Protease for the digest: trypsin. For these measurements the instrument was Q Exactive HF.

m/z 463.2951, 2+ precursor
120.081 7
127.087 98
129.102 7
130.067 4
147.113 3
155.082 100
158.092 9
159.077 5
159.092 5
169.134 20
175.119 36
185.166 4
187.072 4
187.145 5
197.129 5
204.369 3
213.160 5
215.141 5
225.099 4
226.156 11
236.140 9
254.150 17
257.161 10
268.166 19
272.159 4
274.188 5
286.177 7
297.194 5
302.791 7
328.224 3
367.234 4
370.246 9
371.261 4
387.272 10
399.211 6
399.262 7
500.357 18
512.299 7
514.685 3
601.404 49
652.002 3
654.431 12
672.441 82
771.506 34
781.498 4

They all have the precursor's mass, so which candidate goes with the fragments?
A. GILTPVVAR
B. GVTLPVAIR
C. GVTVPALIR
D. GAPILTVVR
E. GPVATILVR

Candidate E: GPVATILVR.

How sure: 0.99
Peak labels:
b(2)	155.08
a(2)	127.09
y(6)	672.44
y(5)	601.40
y(1)	175.12
y(7)	771.51
internal-PV-CO	169.13
internal-PVA	268.17
y(4)	500.36
b(3)	254.15
y(6)-H2O	654.43
a(3)	226.16
y(3)	387.27
y(2)-NH3	257.16
y(3)-NH3	370.25
b(3)-H2O	236.14
y(1)-NH3	158.09
internal-ATIL	399.26
internal-ATI	286.18
y(2)	274.19
internal-PV	197.13
internal-LV	213.16
internal-TI-CO	187.15
internal-TI	215.14
internal-LV-CO	185.17
internal-VAT	272.16
internal-TIL	328.22